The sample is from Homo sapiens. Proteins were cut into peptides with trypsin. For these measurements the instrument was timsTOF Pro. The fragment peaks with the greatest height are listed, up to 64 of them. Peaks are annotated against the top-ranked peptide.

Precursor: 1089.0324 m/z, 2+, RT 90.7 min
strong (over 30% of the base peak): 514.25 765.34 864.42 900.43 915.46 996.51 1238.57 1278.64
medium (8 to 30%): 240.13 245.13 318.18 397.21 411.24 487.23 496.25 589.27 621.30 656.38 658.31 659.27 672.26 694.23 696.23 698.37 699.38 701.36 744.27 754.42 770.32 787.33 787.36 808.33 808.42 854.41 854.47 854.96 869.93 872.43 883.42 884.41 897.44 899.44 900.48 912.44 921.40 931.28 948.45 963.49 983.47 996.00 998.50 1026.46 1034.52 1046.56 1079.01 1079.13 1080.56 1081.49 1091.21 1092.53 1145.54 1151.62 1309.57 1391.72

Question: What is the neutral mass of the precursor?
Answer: 2176.050 Da, where the mass equals 2 times (m/z − 1.00728).

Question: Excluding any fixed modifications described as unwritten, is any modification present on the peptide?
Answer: No.

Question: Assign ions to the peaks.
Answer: 318.18 [int(FAV)] | 487.23 [b5] | 621.30 [y5] | 658.31 [b7] | 765.34 [y7] | 864.42 [y8] | 899.44 [b9] | 963.49 [y9] | 996.51 [b10] | 1034.52 [y10] | 1278.64 [y12] | 1391.72 [y13]

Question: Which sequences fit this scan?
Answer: VNAAMNGQLPFAVVGSMDEVK, probability 90%

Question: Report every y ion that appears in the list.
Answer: y5, y7, y8, y9, y10, y12 and y13.